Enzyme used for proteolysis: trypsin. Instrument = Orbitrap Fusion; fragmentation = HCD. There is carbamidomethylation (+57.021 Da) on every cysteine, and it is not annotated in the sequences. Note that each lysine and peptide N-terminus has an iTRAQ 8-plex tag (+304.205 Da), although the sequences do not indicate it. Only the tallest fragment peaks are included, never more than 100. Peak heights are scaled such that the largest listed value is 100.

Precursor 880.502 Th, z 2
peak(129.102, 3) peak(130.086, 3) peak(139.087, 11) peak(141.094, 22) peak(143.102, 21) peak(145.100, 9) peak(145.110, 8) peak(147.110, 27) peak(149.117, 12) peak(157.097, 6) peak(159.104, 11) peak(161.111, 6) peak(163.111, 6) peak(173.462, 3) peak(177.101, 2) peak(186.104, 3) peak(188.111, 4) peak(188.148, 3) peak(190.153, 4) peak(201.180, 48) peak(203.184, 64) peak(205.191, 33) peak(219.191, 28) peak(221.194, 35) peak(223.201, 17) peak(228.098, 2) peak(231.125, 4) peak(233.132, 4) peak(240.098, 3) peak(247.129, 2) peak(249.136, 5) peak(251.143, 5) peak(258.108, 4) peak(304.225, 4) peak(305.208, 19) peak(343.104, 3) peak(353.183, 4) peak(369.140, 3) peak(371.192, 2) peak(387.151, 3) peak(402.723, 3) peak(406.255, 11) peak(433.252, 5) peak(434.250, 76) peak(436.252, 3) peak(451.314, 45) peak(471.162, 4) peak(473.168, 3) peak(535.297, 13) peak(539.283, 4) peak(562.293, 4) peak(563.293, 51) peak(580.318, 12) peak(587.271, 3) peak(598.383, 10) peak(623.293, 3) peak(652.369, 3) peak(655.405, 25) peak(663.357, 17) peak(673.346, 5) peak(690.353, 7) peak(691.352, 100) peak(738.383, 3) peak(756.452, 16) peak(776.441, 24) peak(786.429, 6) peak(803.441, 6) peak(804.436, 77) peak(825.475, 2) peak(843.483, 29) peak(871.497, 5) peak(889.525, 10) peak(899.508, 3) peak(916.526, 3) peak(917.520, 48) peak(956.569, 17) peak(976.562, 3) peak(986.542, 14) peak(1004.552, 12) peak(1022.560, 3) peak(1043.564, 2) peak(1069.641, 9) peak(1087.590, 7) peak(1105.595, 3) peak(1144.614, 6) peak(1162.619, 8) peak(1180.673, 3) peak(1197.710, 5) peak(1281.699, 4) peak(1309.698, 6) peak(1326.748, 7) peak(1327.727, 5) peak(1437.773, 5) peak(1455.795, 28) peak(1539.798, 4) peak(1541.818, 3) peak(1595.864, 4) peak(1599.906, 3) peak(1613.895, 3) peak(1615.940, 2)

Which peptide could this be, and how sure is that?
EEQLLSTGFK
Confidence: 0.99
Not ruled out: nothing close

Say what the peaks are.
{"b3": 691.35, "b4": 804.44, "b1": 434.25, "b2": 563.29, "b5": 917.52, "y1": 451.31, "y5": 843.48, "y3": 655.41, "a4": 776.44, "y6": 956.57, "a3": 663.36, "y4": 756.45, "b6-H2O": 986.54, "a2": 535.30, "b6": 1004.55, "a1": 406.26, "y2": 598.38, "a5": 889.53, "y7": 1069.64, "b8": 1162.62, "b7-H2O": 1087.59, "y9": 1326.75, "b8-H2O": 1144.61, "b9": 1309.70, "b4-H2O": 786.43, "b3-H2O": 673.35, "parent-H2O^2": 871.50, "y8": 1197.71, "a9": 1281.70, "internal EQL-H2O": 353.18, "internal EQ": 258.11, "b5-H2O": 899.51, "b7": 1105.60, "y8-NH3": 1180.67, "a6": 976.56, "internal EQ-H2O": 240.10, "y5-H2O": 825.48, "internal EQL": 371.19}